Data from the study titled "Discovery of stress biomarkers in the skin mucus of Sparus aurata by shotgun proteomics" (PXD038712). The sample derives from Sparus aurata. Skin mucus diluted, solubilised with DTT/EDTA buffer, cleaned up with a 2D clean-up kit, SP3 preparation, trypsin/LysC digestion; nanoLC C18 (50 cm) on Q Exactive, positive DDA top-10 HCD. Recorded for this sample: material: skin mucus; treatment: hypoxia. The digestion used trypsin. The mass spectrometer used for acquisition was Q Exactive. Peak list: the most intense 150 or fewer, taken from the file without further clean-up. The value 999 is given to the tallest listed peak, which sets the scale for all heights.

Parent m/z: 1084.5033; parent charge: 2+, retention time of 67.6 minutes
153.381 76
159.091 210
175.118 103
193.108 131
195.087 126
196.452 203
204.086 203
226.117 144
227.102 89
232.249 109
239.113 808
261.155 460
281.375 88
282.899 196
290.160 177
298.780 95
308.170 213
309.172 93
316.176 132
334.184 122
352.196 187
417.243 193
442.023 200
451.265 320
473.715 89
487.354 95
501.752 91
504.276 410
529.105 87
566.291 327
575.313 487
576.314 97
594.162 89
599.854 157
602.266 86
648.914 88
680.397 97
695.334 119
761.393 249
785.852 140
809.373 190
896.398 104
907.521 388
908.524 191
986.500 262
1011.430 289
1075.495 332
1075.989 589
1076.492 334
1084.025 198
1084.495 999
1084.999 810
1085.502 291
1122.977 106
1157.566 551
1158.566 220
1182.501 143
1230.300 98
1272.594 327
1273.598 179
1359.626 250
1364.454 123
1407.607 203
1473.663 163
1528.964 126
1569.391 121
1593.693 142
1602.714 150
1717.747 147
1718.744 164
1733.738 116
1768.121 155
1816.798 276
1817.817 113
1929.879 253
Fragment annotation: 261.155 = y2 +NK, 417.243 = y4 +GV, 504.276 = y5 +S, 575.313 = y6 +A, 761.393 = y7 +W, 986.500 = y10 +GPA, 1157.566 = y12 +GN, 1272.594 = y13 +N[+0.9840], 1359.626 = y14 +S, 1473.663 = y15 +N, 1602.714 = y16 +E, 1717.747 = y17 +D, 1816.798 = y18 +V, 1929.879 = y19 +I, 239.113 = b2 +HT, 352.196 = b3 +I, 451.265 = b4 +V, 566.291 = b5 +D, 695.334 = b6 +E, 809.373 = b7 +N, 896.398 = b8 +S, 1011.430 = b9 +N[+0.9840], 1182.501 = b11 +GN, 1407.607 = b14 +GPA, 1593.693 = b15 +W, 334.184 = b3-H2O, 1733.738 = b17-H2O, 1075.495 = parent-H2O²⁺, 1075.989 = parent-NH3²⁺, 1084.495 = parent²⁺, 226.117 = int. GPA, 159.091 = imm W, 576.314 = y6 M+1, 1076.492 = parent-NH3²⁺ M+1, 1084.999 = parent²⁺ M+1, 1085.502 = parent²⁺ M+2, 1158.566 = y12 M+1, 1273.598 = y13 M+1, 1718.744 = y17 M+1
Putative peptide: HTIVDENSN[+0.9840]GNGPAWASGVNK
Probability: 0.98
Calculated monoisotopic mass: 2166.9930 Da
Precursor error: -0.5 ppm
Share of listed intensity explained: 70%
Bond coverage: 14 of 20
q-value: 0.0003